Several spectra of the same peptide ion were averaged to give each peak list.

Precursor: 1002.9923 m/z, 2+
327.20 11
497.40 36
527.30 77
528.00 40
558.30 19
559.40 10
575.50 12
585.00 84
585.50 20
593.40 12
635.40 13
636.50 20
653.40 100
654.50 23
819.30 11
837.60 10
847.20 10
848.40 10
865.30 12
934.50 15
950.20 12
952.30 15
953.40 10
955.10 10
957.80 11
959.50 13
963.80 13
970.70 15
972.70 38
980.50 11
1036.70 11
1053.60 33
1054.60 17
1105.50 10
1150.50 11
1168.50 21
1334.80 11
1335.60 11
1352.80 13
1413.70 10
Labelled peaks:
- y4, 497.40
- y5 +R, 653.40
- y7 +PD, 865.30
- y9 +ST, 1053.60
- y9²⁺, 527.30
- y10 +D, 1168.50
- y10²⁺, 585.00
- y14²⁺, 847.20
- b5, 575.50
- b7 +FD, 837.60
- b8 +D, 952.30
- b12, 1352.80
- y5-H2O, 635.40
- y5-NH3, 636.50
- y7-NH3, 848.40
- y10-H2O, 1150.50
- y12-NH3, 1413.70
- b5-NH3, 558.30
- b7-H2O, 819.30
- b8-H2O, 934.50
- b5-NH3+i, 559.40
- y5+i, 654.50
- b8+i, 953.40
- y9+i, 1054.60
Assignment: QAIYVFDDSTPDRPQPR - 90%
Explained intensity: 70%
Bond coverage: 7 of 16
Stretches of unproven order: Q1-I3, Y4-V5, F6-D7, S9-T10, P11-D12, P14-R17

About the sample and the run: Source species: Schizosaccharomyces pombe. Fragmentation was carried out by CID. Fragment masses are of low resolution, good to about 0.5 m/z.